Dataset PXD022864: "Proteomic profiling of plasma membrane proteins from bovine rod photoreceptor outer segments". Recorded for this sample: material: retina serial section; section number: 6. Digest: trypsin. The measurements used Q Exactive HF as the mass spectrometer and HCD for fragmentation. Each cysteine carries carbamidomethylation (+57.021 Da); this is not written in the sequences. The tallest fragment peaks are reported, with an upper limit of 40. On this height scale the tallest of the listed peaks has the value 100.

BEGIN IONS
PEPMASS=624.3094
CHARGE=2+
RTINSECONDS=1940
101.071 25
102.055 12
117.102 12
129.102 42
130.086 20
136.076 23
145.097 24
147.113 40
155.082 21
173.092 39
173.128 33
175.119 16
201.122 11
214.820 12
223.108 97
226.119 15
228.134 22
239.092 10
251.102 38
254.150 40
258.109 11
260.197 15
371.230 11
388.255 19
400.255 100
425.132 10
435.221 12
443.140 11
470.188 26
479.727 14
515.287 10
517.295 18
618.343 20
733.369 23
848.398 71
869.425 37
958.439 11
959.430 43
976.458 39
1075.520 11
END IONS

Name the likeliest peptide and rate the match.
ATVQDDTEQLK - high

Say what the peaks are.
{"imm(Q)": 101.07, "imm(E)": 102.06, "y1-H2O": 129.10, "y1-NH3": 130.09, "a2": 145.10, "y1": 147.11, "b2-H2O": 155.08, "b2": 173.09, "internal TV-CO": 173.13, "internal TV": 201.12, "internal VQ": 228.13, "b3-H2O": 254.15, "internal EQ": 258.11, "y2": 260.20, "y3-NH3": 371.23, "y3": 388.26, "y8-H2O++": 479.73, "y4": 517.30, "y5": 618.34, "y6": 733.37, "y7": 848.40, "y8-H2O": 958.44, "y8-NH3": 959.43, "y8": 976.46, "y9": 1075.52}

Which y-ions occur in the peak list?
y1, y2, y3, y4, y5, y6, y7, y8 and y9.

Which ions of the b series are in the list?
b2.

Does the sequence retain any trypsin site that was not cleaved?
None.

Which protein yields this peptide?
Activity-dependent neuroprotector homeobox protein (Adnp, Q9Z103, Mus musculus), residues 1023 to 1033.